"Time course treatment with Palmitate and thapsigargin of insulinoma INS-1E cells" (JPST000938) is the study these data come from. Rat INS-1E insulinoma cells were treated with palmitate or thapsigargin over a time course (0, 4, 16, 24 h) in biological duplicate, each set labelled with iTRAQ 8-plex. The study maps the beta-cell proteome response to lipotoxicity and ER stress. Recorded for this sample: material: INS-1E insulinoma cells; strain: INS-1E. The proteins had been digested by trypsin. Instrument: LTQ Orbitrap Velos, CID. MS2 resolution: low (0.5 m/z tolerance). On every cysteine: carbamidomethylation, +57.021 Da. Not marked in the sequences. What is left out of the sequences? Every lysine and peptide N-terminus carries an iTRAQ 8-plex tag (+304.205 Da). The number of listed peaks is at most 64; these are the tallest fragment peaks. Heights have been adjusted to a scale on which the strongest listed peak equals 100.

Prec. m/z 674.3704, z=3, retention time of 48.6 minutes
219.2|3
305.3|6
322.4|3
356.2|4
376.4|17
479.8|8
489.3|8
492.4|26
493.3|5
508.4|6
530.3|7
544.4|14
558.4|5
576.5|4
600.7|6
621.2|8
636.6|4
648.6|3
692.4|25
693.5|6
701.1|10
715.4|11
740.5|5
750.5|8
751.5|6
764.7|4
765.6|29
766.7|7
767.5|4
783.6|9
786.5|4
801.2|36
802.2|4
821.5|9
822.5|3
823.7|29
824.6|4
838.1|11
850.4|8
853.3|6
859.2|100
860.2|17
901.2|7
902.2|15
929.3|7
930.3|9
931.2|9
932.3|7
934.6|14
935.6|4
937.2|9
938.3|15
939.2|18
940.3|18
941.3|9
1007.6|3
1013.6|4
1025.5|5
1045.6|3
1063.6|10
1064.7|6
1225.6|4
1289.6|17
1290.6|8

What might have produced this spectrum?
1. ALSRPEELEAEAVFR: 0.99

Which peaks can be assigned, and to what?
| m/z | ion |
|---|---|
| 305.3 | y2-NH3 |
| 322.4 | y2 |
| 376.4 | b1 |
| 479.8 | b6^2+ |
| 489.3 | b2 |
| 492.4 | y4 |
| 493.3 | y4 isotope |
| 544.4 | b7^2+ |
| 558.4 | b3-H2O |
| 576.5 | b3 |
| 692.4 | y6 |
| 693.5 | y6 isotope |
| 701.1 | b10^2+ |
| 765.6 | b11^2+ |
| 801.2 | b12^2+ |
| 821.5 | y7 |
| 822.5 | y7 isotope |
| 823.7 | y14^2+ |
| 850.4 | b13^2+ |
| 934.6 | y8 |
| 935.6 | y8 isotope |
| 1045.6 | y9-H2O |
| 1063.6 | y9 |
| 1064.7 | y9 isotope |
| 1289.6 | y11 |
| 1290.6 | y11 isotope |